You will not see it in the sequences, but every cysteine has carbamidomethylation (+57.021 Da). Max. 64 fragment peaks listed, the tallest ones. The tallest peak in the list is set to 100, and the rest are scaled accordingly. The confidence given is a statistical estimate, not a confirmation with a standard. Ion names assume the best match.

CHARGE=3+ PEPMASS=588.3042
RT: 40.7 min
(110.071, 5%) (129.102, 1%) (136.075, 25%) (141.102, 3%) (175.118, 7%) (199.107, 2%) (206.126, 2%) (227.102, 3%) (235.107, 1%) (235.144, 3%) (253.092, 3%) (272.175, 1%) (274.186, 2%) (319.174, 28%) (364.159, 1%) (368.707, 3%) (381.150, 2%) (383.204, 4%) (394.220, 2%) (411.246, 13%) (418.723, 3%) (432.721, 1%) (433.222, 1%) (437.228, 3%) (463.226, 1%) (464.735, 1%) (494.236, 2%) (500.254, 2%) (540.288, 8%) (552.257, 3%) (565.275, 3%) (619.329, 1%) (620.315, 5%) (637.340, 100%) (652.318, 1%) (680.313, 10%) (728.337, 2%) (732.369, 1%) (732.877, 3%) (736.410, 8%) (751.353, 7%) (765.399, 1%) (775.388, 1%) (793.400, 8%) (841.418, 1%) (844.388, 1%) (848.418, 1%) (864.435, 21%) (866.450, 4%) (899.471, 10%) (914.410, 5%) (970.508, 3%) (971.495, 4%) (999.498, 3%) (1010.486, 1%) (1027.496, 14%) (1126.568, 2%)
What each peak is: 110.071 immonium H, 136.075 immonium Y, 175.118 y1, 199.107 int(PE-CO), 206.126 y3^2, 227.102 int(PE), 235.107 int(AY), 253.092 int(HN[Deamidated]), 272.175 a2, 274.186 y2, 319.174 y5^2, 364.159 int(PEH), 368.707 y6^2, 381.150 int(HN[Deamidated]Q), 394.220 y3-NH3, 411.246 y3, 432.721 b7^2, 433.222 b7^2 iso1, 437.228 b3, 463.226 int(VPEH), 494.236 int(HN[Deamidated]QI), 540.288 y4, 552.257 b4, 619.329 y5-H2O, 620.315 y5-NH3, 637.340 y5, 652.318 a5, 680.313 b5, 732.369 y12^2, 736.410 y6, 765.399 a6, 775.388 b6-H2O, 793.400 b6, 864.435 b7, 899.471 y7, 970.508 y8, 999.498 a8, 1027.496 b8, 1126.568 b9
Matches:
  LWHN[Deamidated]QIAYVPEHVR (prob. 95%)
  LWHNQ[Deamidated]IAYVPEHVR (prob. 5%)
The site of the modification is ambiguous.
Mods: deamidation on N4; Molecular formula: C82H119N23O21; Error: -2.4 ppm; Backbone bonds with an ion: 12 of 13; Observed mass: 1761.891 Da; Order taken from the database: L1-W2

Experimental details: Taxonomy: Homo sapiens. Digestion of the proteins employed trypsin. Peptides were fragmented with HCD.